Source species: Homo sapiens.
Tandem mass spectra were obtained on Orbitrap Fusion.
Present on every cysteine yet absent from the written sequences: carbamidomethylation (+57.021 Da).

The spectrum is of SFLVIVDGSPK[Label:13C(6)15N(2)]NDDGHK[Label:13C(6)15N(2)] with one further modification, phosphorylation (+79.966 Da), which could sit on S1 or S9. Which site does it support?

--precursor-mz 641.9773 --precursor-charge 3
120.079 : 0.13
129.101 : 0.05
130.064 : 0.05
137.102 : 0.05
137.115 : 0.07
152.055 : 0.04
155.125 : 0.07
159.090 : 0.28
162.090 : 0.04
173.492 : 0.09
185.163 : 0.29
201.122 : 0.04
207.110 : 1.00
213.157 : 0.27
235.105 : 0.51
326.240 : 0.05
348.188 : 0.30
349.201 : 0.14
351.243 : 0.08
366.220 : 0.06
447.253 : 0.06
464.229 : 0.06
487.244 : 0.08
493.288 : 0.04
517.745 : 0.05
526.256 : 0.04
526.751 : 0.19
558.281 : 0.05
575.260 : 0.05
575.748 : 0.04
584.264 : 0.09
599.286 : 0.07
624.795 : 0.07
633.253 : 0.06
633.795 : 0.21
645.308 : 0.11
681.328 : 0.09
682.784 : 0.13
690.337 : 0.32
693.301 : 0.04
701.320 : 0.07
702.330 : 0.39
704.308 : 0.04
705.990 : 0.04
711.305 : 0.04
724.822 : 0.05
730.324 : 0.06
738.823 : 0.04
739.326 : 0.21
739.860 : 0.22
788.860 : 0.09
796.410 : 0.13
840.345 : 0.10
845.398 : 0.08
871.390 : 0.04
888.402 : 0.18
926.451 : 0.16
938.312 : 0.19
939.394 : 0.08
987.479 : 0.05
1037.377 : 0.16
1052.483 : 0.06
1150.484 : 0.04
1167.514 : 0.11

b2 at 235.105, b3 at 348.188 and y13^2 at 739.326 will fit S9 but will not fit S1. The modification is located at S9, i.e. SFLVIVDGS[Phospho]PK[Label:13C(6)15N(2)]NDDGHK[Label:13C(6)15N(2)].

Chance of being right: 0.99
Annotated peaks:
120.08	Imm-F
137.12	y1-H2O
155.13	y1
185.16	internal LV-CO
207.11	a2
213.16	internal LV
235.11	b2
326.24	internal LVI
348.19	b3
349.20	y3
447.25	b4
464.23	y4
526.75	y10-H3PO4^2
575.75	y10^2
584.26	y11-H3PO4^2
633.25	y11^2
633.80	y12-H3PO4^2
682.78	y12^2
690.34	y13-H3PO4^2
693.30	y6
730.32	y13-H2O^2
739.33	y13^2
788.86	y14^2
796.41	y15-H3PO4^2
845.40	y15^2
926.45	y8
1052.48	y10-H3PO4
1150.48	y10
1167.51	y11-H3PO4